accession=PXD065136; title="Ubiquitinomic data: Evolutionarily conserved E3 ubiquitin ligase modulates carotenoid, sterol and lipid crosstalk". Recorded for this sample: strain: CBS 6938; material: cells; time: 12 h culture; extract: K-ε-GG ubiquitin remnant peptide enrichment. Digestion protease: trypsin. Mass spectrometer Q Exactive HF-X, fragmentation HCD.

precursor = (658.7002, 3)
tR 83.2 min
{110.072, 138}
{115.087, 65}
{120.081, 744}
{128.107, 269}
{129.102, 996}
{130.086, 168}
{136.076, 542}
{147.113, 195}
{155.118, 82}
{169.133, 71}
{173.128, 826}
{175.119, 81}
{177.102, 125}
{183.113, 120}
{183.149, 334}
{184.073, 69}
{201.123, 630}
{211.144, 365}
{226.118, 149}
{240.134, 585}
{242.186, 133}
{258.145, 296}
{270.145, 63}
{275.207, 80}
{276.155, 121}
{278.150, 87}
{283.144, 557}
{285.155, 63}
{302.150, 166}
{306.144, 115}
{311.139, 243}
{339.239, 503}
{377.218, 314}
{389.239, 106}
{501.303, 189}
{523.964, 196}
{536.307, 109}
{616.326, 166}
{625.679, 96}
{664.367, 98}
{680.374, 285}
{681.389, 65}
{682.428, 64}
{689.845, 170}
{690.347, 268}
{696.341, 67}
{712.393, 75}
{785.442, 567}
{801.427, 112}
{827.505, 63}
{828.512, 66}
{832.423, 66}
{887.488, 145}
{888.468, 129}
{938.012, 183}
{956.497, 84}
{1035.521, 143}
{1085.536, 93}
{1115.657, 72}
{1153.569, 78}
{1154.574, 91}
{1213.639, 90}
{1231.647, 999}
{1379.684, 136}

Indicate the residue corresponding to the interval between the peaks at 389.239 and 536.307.
That is a gap of 147.068, so it matches phenylalanine (F) (residue mass 147.068).

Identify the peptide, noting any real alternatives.
VTGFPLKPVFSHQFLEK
P(correct): 99%
Other contenders: -

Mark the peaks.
[(147.113, "y1"), (276.155, "y2"), (389.239, "y3"), (536.307, "y4"), (664.367, "y5"), (801.427, "y6"), (1035.521, "y8"), (1231.647, "y10"), (616.326, "y10++"), (680.374, "y11++"), (785.442, "y13++"), (887.488, "y15++"), (938.012, "y16++"), (625.679, "y16+++"), (201.123, "b2"), (258.145, "b3"), (129.102, "y1-H2O"), (130.086, "y1-NH3"), (1213.639, "y10-H2O"), (183.113, "b2-H2O"), (240.134, "b3-H2O"), (173.128, "a2"), (183.149, "PL-CO internal"), (211.144, "PL internal"), (242.186, "LK internal"), (302.150, "GFP internal"), (306.144, "TGF internal"), (339.239, "PLK internal"), (682.428, "PLKPVF internal"), (696.341, "PVFSHQ internal"), (110.072, "imm. H"), (120.081, "imm. F")]